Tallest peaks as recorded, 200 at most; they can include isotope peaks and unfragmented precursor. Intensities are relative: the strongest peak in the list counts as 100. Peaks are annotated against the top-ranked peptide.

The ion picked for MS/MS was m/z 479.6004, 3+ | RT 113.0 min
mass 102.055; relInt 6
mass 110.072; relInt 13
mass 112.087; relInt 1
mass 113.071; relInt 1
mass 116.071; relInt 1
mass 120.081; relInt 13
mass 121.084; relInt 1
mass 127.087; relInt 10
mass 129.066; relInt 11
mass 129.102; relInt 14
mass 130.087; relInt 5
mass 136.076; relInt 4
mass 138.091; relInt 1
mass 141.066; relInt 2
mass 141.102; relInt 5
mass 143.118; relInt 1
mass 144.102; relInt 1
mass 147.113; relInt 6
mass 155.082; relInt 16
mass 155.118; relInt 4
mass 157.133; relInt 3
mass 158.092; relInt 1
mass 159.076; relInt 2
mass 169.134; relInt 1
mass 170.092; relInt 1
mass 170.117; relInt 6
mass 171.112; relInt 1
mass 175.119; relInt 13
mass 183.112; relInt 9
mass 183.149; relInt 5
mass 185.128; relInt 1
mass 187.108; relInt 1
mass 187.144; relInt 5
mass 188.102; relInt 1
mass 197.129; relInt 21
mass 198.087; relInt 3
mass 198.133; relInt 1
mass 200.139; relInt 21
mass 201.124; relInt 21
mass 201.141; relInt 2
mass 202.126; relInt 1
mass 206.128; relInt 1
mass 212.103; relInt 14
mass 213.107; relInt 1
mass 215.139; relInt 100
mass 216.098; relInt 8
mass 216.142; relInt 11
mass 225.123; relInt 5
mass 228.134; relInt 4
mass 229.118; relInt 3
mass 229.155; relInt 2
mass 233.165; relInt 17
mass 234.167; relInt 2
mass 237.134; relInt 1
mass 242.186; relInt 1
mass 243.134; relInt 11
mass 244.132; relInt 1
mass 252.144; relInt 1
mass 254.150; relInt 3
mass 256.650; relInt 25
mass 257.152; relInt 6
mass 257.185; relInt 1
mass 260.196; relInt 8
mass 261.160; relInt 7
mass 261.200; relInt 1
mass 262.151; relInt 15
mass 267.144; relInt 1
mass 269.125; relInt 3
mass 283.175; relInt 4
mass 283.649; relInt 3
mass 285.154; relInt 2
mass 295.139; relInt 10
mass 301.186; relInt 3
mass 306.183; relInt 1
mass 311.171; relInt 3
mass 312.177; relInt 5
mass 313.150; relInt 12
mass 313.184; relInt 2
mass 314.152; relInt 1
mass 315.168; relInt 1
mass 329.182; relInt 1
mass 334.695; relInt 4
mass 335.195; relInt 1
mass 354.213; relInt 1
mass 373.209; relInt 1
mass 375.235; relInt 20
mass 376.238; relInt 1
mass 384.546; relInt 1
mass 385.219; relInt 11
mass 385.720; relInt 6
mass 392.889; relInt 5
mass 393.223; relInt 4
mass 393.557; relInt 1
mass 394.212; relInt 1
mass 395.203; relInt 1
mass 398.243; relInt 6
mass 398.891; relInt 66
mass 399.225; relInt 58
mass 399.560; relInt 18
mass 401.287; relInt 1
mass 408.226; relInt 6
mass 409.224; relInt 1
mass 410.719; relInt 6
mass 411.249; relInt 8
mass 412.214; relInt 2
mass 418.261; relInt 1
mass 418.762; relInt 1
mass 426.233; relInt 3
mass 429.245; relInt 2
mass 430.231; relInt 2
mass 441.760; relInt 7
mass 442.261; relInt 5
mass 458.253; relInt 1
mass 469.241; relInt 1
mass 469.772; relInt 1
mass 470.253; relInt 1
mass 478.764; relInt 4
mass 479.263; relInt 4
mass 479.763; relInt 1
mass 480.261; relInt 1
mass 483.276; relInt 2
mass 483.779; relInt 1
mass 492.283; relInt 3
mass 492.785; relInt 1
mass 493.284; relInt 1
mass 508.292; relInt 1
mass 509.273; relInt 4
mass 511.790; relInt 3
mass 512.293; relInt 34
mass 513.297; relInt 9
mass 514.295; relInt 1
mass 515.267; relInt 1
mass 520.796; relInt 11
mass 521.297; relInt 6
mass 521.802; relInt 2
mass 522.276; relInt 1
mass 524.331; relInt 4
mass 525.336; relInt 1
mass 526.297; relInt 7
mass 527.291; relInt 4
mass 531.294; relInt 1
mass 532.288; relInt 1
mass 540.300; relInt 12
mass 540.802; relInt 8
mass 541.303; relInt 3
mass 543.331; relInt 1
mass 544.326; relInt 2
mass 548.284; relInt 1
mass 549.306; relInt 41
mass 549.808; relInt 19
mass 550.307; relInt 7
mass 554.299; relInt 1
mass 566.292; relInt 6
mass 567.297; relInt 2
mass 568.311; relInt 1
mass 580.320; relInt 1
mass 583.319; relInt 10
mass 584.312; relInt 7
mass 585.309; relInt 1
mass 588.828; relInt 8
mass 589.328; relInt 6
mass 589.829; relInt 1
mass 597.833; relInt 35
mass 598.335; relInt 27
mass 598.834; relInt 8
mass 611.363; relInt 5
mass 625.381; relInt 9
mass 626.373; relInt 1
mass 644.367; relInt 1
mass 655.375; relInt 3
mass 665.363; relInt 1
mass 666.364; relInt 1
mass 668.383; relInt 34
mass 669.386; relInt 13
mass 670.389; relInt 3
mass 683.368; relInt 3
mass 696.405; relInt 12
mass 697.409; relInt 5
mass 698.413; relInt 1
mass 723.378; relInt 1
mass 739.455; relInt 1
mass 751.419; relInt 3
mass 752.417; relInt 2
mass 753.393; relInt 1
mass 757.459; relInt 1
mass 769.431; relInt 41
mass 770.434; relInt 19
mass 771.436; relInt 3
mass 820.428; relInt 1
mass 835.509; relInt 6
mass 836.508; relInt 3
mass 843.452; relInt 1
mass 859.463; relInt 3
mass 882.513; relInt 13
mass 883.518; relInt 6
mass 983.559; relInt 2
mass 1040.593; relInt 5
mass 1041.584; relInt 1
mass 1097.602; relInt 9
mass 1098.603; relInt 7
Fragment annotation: none
Top hit: unknown
Observed mass: 1435.779 Da

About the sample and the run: Proteolytic enzyme: trypsin. Run on Q Exactive, fragmented with HCD.